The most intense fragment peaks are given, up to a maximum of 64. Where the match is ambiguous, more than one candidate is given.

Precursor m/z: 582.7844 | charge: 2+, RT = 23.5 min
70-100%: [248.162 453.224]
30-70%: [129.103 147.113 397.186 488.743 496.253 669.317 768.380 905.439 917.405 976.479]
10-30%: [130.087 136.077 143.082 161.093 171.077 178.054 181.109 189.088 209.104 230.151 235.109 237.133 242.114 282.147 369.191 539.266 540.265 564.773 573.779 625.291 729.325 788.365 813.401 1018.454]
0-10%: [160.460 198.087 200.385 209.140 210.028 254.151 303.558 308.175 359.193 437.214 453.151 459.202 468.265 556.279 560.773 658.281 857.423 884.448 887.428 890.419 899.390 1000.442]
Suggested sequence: STAHVEYETK, confident, 99%
PTMs: none
Elemental formula: C50H77N13O19
Calculated mass: 1163.5459 Da
Precursor error: +7.2 ppm
Matched intensity: 84%
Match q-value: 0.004
Cleavage: one end was not made by the enzyme
Residues whose order the peaks leave open: none
Ions assigned: 147.11 -> y1, 248.16 -> y2, 540.27 -> y4, 669.32 -> y5, 768.38 -> y6, 905.44 -> y7, 453.22 -> y7^2, 976.48 -> y8, 488.74 -> y8^2, 539.27 -> y9^2, 189.09 -> b2, 397.19 -> b4, 496.25 -> b5, 625.29 -> b6, 788.37 -> b7, 917.41 -> b8, 459.20 -> b8^2, 1018.45 -> b9, 129.10 -> y1-H2O, 130.09 -> y1-NH3, 230.15 -> y2-H2O, 359.19 -> y3-H2O, 887.43 -> y7-H2O, 171.08 -> b2-H2O, 242.11 -> b3-H2O, 899.39 -> b8-H2O, 1000.44 -> b9-H2O, 161.09 -> a2, 369.19 -> a4, 573.78 -> p-H2O^2, 181.11 -> internal-AH-CO, 209.10 -> internal-AH, 209.14 -> internal-HV-CO, 237.13 -> internal-HV, 308.18 -> internal-AHV, 437.21 -> internal-AHVE, 136.08 -> imm. Y

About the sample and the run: Species in the dataset: Methylocystis rosea SV97 and Methylocapsa palsarum. The study asks how atmospheric methane-oxidizing bacteria adjust their proteome to grow on air. Filter cultures of three strains (Methylocapsa gorgona MG08, Methylocystis rosea SV97, Methylocapsa palsarum NE2) were grown on air (~1.9 p.p.m.v. CH4) for seven months or on ~1000 p.p.m.v. CH4 in air for two weeks. Their proteomes were compared by label-free LC-MS/MS. Recorded for this sample: strain: MG08; material: cells from filter culture. The protein sample was treated with trypsin for digestion. Mass spectrometer: Orbitrap Exploris 480. Fragmentation method: HCD.